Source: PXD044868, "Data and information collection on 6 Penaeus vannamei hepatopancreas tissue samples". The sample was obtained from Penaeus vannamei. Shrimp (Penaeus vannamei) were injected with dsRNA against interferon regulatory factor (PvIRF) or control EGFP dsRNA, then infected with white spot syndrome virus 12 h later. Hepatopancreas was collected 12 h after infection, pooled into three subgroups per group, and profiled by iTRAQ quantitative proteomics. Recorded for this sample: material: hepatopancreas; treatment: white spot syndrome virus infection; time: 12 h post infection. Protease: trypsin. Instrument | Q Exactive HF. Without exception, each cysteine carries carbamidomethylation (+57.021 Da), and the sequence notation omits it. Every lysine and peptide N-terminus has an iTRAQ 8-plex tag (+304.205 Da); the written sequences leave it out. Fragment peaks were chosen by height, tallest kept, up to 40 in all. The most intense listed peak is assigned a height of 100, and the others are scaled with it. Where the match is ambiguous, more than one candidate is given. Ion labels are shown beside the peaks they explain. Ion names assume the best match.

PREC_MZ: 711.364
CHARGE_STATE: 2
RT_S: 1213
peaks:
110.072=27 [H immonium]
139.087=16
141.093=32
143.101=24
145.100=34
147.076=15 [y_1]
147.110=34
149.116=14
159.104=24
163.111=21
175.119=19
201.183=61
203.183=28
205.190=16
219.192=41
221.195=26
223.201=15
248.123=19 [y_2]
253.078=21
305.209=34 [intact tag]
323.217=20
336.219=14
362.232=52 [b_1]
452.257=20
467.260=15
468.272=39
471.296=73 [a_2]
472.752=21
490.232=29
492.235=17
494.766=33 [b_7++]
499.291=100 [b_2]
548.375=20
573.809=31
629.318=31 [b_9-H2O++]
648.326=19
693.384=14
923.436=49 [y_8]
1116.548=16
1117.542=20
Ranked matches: {"GHPPTHGWTQ": "99%"}
Mods: only the fixed ones | Formula: C57[13C]7H92N19[15N]O17 | Monoisotopic mass: 1420.7155 Da | Cleavages seen: 5 of 9 | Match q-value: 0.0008 | Protein's organism: Penaeus vannamei | Measured neutral mass: 1420.713 Da | Peptide ends: one end was not made by the enzyme | Stretches of unproven order: P3-G7